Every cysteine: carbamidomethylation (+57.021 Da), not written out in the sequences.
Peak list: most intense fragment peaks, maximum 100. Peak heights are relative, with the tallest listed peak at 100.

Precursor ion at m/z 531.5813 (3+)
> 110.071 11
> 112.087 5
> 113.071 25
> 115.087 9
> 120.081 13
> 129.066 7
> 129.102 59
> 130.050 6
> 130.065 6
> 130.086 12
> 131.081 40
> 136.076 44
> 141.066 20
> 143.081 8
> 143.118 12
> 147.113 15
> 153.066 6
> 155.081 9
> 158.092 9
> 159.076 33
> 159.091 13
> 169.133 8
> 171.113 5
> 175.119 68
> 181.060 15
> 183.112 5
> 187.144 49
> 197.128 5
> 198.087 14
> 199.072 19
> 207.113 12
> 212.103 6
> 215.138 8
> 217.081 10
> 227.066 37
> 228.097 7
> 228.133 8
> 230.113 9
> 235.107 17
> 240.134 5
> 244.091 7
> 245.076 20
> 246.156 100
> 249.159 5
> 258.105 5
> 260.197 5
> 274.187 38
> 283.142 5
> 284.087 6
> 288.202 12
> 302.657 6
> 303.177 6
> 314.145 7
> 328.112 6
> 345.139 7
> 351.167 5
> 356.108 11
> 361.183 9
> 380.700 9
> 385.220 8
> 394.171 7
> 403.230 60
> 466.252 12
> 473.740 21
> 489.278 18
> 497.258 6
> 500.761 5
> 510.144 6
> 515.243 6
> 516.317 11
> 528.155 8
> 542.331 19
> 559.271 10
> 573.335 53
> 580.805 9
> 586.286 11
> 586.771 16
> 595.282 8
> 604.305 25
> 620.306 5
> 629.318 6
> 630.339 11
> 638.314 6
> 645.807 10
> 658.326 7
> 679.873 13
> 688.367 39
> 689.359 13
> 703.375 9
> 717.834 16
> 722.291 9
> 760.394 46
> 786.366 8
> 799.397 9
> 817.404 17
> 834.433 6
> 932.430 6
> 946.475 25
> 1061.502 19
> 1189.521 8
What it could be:
1. GTGSTQDWGVDKDAR (prob. 0.99)
PTMs: none; Error: -0.4 ppm; Intensity explained: 35%; Backbone bonds with an ion: 12 of 14; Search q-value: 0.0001; Precursor neutral mass: 1591.722 Da; Order not fixed by the main ion series: G1-T2, G3-S4
Peaks accounted for: 246.156: y2, 175.119: y1, 760.394: y7, 131.081: a2, 159.076: b2, 604.305: y5, 946.475: y8, 473.740: y8(2+), 141.066: b2-18, 1061.502: y9, 489.278: y4, 717.834: y13(2+), 586.771: y10-17(2+), 198.087: b3-18, 159.091: imm. W, 645.807: y11(2+), 158.092: y1-17, 380.700: y7(2+), 361.183: y3, 703.375: y6, 595.282: y10(2+), 345.139: int. TQD, 302.657: y5(2+), 112.087: imm. R-17

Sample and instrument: In terms of species, the sample is from Moorella thermoacetica ATCC 39073. Experimental condition: strain: ATCC 39073; material: spores; treatment: sporulation at 55 °C; medium: meat liver agar; extract: total spore protein extract. Proteolysis was carried out with trypsin. Run on Exactive Plus, fragmented with HCD.